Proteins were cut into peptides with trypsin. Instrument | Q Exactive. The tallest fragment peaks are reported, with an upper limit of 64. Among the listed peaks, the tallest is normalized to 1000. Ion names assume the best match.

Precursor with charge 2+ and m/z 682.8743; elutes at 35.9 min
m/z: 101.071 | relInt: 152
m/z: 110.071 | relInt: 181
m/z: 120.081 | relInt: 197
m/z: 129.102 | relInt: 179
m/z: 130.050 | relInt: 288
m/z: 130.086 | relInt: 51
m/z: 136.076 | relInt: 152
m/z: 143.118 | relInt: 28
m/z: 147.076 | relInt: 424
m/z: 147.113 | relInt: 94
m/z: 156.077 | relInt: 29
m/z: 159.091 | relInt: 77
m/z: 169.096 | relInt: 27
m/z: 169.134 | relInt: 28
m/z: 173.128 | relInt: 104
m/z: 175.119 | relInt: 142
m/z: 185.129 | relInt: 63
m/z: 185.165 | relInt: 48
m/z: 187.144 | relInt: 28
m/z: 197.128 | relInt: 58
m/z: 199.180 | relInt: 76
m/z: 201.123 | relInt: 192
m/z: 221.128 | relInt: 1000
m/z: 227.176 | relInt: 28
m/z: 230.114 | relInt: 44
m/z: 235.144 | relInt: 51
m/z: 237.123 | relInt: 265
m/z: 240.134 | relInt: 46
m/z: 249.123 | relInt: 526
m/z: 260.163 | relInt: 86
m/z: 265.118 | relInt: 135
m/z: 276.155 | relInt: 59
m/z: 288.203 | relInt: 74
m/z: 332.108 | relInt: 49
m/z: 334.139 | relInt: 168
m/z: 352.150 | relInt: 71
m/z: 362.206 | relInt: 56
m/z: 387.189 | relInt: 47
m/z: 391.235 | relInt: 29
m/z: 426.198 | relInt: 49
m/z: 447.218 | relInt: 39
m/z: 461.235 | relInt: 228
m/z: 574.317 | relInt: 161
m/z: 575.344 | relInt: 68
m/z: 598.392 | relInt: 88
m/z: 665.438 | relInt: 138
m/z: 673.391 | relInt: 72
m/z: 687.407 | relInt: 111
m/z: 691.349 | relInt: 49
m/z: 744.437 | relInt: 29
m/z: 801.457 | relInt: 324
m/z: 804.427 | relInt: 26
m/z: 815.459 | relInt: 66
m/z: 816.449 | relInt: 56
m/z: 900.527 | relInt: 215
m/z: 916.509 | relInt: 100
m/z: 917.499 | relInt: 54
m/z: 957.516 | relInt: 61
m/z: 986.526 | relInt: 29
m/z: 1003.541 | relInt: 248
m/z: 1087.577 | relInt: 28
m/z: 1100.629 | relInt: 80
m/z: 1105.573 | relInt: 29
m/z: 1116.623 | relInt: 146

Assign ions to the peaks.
[(147.11, "y1 +K"), (276.16, "y2 +E"), (461.24, "y4 +GQ"), (574.32, "y5 +L"), (687.41, "y6 +I"), (815.46, "y7 +Q"), (916.51, "y8 +T"), (1003.54, "y9 +S"), (1116.62, "y10 +L"), (249.12, "b2 +TF"), (362.21, "b3 +L"), (129.10, "y1-H2O"), (130.09, "y1-NH3"), (387.19, "y3-NH3"), (221.13, "a2"), (101.07, "Imm-Q"), (120.08, "Imm-F")]

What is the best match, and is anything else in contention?
- TFLSTQILGQEK (firm, 99%)

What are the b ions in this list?
b2 and b3.